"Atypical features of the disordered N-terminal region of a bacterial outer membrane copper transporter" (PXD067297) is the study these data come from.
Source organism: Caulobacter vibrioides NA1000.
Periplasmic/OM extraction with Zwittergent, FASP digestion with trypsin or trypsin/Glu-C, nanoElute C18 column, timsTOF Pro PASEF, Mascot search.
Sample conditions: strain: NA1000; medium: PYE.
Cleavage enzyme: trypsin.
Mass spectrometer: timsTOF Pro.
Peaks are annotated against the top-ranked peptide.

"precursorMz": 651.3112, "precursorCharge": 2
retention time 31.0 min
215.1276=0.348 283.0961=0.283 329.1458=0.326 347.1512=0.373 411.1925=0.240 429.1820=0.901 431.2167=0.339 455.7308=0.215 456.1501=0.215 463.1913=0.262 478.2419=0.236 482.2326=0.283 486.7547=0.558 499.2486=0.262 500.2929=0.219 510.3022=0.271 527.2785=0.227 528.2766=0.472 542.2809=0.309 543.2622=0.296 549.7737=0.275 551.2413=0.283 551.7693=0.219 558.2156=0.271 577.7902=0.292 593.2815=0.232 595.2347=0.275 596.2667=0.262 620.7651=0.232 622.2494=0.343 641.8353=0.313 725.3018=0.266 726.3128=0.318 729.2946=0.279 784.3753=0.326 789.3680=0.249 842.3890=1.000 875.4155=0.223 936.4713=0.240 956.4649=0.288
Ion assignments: 347.1512 is y3 +QAE; 542.2809 is b5; 842.3890 is b8 +DGQ; 329.1458 is y3-H2O; 411.1925 is b4-H2O
Hits:
- ELADIDGQIQAE	0.70